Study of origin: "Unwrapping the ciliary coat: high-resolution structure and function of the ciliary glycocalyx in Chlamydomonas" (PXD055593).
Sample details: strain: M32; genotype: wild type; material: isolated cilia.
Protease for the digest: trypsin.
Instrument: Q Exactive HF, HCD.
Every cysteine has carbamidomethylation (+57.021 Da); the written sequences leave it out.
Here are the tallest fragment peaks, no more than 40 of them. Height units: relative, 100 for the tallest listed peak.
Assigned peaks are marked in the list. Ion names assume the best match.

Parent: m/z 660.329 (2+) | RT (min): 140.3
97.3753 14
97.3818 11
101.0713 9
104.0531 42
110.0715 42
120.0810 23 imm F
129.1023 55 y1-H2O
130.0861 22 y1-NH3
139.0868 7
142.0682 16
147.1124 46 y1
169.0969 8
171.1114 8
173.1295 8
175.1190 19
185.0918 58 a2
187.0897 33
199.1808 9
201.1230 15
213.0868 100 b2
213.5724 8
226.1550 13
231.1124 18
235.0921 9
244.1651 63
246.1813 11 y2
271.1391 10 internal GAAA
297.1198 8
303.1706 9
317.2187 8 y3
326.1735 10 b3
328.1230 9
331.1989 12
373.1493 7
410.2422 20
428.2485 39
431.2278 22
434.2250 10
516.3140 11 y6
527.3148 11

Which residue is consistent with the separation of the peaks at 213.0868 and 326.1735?
Spacing 113.0867 -> leucine or isoleucine (L/I), residue mass 113.0841.

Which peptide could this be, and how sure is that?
{"PDLTDFDGAAAVK": 0.99}

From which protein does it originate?
Uncharacterized protein (CHLRE_09g415650v5, A0A2K3DFZ1), residues 489 to 501.

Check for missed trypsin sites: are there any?
None present.

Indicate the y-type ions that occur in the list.
y1, y2, y3 and y6.

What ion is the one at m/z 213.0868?
The ion observed at m/z 213.0868 is b2. It represents the first 2 residues (PD), charge 1+.